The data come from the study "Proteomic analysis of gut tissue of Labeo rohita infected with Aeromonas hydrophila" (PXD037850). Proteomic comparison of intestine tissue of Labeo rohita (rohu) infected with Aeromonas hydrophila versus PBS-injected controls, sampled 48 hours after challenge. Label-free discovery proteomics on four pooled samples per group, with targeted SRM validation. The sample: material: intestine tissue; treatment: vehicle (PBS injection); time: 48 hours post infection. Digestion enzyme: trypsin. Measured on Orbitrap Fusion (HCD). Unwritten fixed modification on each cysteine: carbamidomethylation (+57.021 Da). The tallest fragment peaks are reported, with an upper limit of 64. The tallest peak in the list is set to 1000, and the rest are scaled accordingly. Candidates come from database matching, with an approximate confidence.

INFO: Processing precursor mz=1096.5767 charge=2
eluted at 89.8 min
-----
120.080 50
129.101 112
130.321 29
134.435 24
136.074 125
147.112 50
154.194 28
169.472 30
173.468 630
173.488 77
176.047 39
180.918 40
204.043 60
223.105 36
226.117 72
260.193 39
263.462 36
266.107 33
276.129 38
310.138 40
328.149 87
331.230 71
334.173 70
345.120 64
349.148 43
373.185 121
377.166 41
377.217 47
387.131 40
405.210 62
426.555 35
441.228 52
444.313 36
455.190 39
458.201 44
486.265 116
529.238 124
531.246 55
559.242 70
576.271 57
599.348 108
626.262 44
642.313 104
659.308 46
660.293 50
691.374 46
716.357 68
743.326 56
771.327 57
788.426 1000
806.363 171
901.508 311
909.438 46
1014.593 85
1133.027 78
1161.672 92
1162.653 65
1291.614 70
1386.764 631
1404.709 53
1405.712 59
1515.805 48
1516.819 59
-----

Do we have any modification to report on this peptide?
None to report.

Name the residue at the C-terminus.
K, lysine.

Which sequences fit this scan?
LGYAGNTEPQFIIPSCIAIK (99%)

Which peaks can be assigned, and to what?
147.112 (y1); 260.193 (y2); 331.230 (y3); 444.313 (y4); 691.374 (y6); 788.426 (y7); 901.508 (y8); 1014.593 (y9); 1161.672 (y10); 1386.764 (y12); 1515.805 (y13); 334.173 (b3); 405.210 (b4); 576.271 (b6); 806.363 (b8); 1291.614 (b12); 1404.709 (b13); 129.101 (y1-18); 559.242 (b6-17); 659.308 (b7-18); 660.293 (b7-17); 377.217 (a4); 226.117 (int PQ); 276.129 (int QF); 310.138 (int TEP-18); 328.149 (int TEP); 345.120 (int PSC); 349.148 (int GYAG); 373.185 (int PQF); 458.201 (int IPSC); 486.265 (int PQFI); 529.238 (int PSCIA); 599.348 (int PQFII); 120.080 (Imm-F); 136.074 (Imm-Y); 1405.712 (b13 13C); 1516.819 (y13 13C)

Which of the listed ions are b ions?
b3, b4, b6, b8, b12 and b13.

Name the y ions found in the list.
y1, y2, y3, y4, y6, y7, y8, y9, y10, y12 and y13.